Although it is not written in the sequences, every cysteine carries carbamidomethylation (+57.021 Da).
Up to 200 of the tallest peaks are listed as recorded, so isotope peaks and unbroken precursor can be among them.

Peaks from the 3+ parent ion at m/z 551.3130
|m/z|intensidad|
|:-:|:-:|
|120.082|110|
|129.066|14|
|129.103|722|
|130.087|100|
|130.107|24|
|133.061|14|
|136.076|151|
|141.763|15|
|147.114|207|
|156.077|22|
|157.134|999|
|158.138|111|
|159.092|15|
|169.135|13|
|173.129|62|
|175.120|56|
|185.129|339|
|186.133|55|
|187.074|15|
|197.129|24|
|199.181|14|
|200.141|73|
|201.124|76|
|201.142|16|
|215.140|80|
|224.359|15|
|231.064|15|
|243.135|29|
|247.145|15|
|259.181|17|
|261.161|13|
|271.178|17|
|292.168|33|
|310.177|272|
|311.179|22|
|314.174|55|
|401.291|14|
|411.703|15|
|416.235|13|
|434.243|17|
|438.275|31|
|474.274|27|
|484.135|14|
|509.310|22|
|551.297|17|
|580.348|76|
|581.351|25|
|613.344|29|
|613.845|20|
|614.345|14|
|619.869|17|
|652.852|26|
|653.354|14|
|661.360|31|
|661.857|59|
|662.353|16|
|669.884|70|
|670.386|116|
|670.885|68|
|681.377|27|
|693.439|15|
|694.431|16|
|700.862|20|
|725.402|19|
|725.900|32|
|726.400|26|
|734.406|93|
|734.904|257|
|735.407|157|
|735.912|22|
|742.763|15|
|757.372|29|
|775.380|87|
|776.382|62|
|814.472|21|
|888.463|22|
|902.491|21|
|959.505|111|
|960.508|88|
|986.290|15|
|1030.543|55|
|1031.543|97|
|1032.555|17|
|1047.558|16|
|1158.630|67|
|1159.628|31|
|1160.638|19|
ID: ALELFRNDIAAKYK
Probability: 0.99
Monoisotopic mass: 1650.9093 Da | Explained intensity: 68% | Bonds covered: 9 of 13 | Stretches of unproven order: A1-L2, F5-D8
Annotation: imm F at 120.082, y1-H2O at 129.103, y1-NH3 at 130.087, y1-H2O M+1 at 130.107, imm Y at 136.076, y1 at 147.114, a2 at 157.134, a2 M+1 at 158.138, b2 at 185.129, b2 M+1 at 186.133, int(AK) at 200.141, int(AK) M+1 at 201.142, int(LE-CO) at 215.140, int(LE) at 243.135, int(LF) at 261.161, int(AAK) at 271.178, y2-H2O at 292.168, y2 at 310.177, y2 M+1 at 311.179, b3 at 314.174, int(AAKY) at 434.243, y3 at 438.275, y4 at 509.310, y5 at 580.348, y5 M+1 at 581.351, y10²⁺ at 613.344, y10²⁺ M+1 at 613.845, y10²⁺ M+2 at 614.345, y11²⁺ at 669.884, y6 at 693.439, y12-H2O²⁺ at 725.402, y12-NH3²⁺ at 725.900, y12-NH3²⁺ M+1 at 726.400, y12²⁺ at 734.406, b8 at 959.505, b8 M+1 at 960.508

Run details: In terms of species, the sample is from Bos taurus. Proteins were proteolysed with trypsin. Run on Q Exactive HF.